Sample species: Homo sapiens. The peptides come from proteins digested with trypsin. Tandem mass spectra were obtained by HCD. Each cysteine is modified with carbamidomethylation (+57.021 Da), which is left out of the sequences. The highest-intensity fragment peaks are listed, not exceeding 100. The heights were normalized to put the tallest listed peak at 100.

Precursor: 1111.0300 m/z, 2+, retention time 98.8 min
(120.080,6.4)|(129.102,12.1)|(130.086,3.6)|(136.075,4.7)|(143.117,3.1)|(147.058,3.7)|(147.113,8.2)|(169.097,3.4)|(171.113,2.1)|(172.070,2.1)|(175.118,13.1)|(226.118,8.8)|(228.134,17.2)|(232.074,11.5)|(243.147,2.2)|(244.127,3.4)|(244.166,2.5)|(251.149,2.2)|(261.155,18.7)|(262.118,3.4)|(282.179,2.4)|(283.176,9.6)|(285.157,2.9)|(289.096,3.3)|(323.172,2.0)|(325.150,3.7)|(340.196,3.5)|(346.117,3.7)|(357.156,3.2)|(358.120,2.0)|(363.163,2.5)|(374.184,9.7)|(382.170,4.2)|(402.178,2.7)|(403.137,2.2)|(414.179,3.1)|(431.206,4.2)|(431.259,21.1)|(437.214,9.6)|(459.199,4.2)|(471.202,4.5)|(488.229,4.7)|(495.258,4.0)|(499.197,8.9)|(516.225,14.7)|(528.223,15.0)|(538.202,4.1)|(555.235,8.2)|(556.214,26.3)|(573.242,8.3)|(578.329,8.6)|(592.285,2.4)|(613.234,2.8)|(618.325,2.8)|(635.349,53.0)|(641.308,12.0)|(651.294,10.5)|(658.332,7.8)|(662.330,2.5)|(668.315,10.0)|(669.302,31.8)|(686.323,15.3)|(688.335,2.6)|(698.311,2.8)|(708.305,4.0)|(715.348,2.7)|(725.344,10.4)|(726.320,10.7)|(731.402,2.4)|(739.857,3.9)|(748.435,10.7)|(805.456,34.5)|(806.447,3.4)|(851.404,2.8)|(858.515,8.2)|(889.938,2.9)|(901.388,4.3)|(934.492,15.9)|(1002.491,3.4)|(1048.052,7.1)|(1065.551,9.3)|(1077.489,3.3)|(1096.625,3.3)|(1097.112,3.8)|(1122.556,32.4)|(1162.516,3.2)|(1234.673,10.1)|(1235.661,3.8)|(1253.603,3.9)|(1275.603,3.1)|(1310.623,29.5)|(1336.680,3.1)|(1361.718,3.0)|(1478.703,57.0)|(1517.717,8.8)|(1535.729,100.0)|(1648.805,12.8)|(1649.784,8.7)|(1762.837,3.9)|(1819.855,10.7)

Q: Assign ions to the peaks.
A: 147.113 (y1 +K); 261.155 (y2 +N); 431.259 (y4 +GI); 578.329 (y5 +F); 635.349 (y6 +G); 748.435 (y7 +I); 805.456 (y8 +G); 934.492 (y9 +E); 1065.551 (y10 +M); 1122.556 (y11 +G); 1253.603 (y12 +M); 1310.623 (y13 +G); 1478.703 (y15 +PA); 739.857 (y15^2+); 1535.729 (y16 +G); 1648.805 (y17 +I); 1762.837 (y18 +N); 1819.855 (y19 +G); 402.178 (b4); 459.199 (b5 +G); 573.242 (b6 +N); 686.323 (b7 +I); 129.102 (y1-18); 130.086 (y1-17); 244.127 (y2-17); 618.325 (y6-17); 731.402 (y7-17); 1517.717 (y16-18); 555.235 (b6-18); 556.214 (b6-17); 668.315 (b7-18); 669.302 (b7-17); 725.344 (b8-18); 726.320 (b8-17); 243.147 (a3); 374.184 (a4); 431.206 (a5); 658.332 (a7); 143.117 (int(IG-28)); 169.097 (int(PA)); 171.113 (int(IG)); 172.070 (int(GN)); 226.118 (int(GPA)); 228.134 (int(NI)); 262.118 (int(GFG)); 285.157 (int(GNI)); 357.156 (int(PAGM)); 414.179 (int(PAGMG)); 120.080 (imm. F)

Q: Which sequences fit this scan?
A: [+43.0058]-GIGMGNIGPAGMGMEGIGFGINK
Confidence in the match: very strong, 99%

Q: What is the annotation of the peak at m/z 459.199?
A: Ion b5 is the peak at m/z 459.199: the first 5 residues (GIGMG), charge 1+.